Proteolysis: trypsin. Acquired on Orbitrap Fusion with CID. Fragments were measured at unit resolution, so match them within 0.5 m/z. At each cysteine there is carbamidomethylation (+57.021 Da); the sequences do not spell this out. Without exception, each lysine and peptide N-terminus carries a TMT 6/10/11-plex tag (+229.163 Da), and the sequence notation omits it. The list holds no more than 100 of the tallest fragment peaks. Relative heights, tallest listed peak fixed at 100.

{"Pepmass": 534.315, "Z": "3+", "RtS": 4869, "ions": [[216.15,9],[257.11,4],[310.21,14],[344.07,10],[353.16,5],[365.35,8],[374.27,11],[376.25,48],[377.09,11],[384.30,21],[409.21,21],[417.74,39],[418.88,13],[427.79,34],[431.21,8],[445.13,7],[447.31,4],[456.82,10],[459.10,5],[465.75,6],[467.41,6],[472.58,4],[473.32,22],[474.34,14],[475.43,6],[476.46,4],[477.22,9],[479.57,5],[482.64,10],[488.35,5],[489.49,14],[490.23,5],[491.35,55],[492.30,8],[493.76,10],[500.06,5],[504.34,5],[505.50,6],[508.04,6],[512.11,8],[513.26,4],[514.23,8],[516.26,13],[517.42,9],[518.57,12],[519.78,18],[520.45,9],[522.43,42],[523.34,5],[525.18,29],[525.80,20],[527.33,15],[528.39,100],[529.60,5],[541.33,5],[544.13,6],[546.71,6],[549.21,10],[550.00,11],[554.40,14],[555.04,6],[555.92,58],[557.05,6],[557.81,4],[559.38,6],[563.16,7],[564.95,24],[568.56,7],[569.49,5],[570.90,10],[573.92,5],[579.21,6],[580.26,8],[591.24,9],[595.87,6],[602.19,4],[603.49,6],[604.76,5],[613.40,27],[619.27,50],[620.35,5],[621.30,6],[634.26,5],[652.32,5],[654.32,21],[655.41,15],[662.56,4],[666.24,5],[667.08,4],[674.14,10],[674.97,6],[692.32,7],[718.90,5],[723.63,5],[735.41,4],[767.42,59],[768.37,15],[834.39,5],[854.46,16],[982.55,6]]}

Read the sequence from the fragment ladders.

Precursor m/z = 534.315, charge = 3+, neutral mass = 1599.923 Da.

y series, C-terminal end first, starting from the mass of water plus a proton (19.018):
y1 376.25: +357.23 = K(+229.16)
y2 491.35: +115.10 = D
y3 619.27: +127.92 = Q
y5 834.39: +215.12 = a gap that could be N + T, or Q + S
Remainder from the last y ion to MH+: 766.54 = an open gap

Reading the b ions from the N-terminus, with a proton (1.007) as the start:
b? 541.33: +540.32 = an open gap
b? 654.32: +112.99 = L/I
b? 767.42: +113.10 = L/I
b? 854.46: +87.04 = S
b? 982.55: +128.09 = Q
Remaining mass between the last b ion and MH+ - H2O: 600.37 = an open gap

Together the steps give {540.32}LLSQQDK, with each open stretch written as its mass. Mass does not tell L from I, so L stands for either.

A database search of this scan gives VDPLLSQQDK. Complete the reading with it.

Gap 540.32 -> (tmt)-VDP (540.311)
Its calculated mass is 1599.924 Da, and the precursor gives 1599.923.

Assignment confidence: confident, 99%
Peak identities: 376.25 = y1 +K; 491.35 = y2 +D; 619.27 = y3 +Q; 310.21 = y3²⁺; 374.27 = y4²⁺ +Q; 834.39 = y5 +S; 417.74 = y5²⁺; 541.33 = b3 +VDP; 654.32 = b4 +L; 767.42 = b5 +L; 384.30 = b5²⁺; 854.46 = b6 +S; 427.79 = b6²⁺; 982.55 = b7 +Q; 555.92 = b8²⁺ +Q; 613.40 = b9²⁺ +D; 528.39 = prec-H2O³⁺; 377.09 = y1 M+1; 492.30 = y2 M+1; 620.35 = y3 M+1; 768.37 = b5 M+1